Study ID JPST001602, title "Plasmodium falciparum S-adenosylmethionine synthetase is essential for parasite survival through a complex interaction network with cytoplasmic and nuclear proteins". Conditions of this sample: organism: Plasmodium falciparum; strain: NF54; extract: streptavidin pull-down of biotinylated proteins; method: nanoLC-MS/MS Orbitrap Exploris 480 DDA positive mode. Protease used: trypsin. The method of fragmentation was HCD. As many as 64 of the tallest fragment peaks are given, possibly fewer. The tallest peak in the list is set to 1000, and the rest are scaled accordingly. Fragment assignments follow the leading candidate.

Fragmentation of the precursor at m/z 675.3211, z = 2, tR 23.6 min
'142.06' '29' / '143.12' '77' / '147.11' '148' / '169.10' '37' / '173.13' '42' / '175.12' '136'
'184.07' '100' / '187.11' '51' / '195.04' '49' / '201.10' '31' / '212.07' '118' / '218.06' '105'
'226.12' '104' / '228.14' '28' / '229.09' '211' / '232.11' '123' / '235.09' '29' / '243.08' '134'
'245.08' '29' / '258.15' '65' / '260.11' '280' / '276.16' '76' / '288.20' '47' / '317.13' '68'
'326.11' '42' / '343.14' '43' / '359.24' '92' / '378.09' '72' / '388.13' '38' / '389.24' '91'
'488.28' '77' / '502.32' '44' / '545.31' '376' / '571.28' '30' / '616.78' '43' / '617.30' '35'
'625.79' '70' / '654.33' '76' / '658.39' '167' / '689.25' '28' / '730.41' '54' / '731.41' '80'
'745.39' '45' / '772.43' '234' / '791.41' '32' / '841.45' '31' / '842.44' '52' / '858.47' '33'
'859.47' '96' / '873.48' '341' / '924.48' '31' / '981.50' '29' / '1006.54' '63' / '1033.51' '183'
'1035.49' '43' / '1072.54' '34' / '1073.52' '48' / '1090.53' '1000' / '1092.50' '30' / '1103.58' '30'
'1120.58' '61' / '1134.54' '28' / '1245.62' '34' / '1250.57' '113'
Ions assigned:
175.12  y1
218.06  internal C[Carbamidomethyl]G
228.14  internal NL
232.11  a2
260.11  b2
288.20  y2
317.13  b3
359.24  y3
378.09  internal C[Carbamidomethyl]GC[Carbamidomethyl]
488.28  y4
545.31  y5
616.78  y11-H2O²⁺
625.79  y11²⁺
658.39  y6
772.43  y7
873.48  y8
1033.51  y9
1090.53  y10
1250.57  y11
Peptide call: VC[Carbamidomethyl]GC[Carbamidomethyl]TNLGEALR 0.99
Modifications: carbamidomethylation on C2 and carbamidomethylation on C4
Monoisotopic mass: 1348.6228 Da
Bonds covered: 11 of 11
Precursor neutral mass: 1348.628 Da
Termini: one end was not made by the enzyme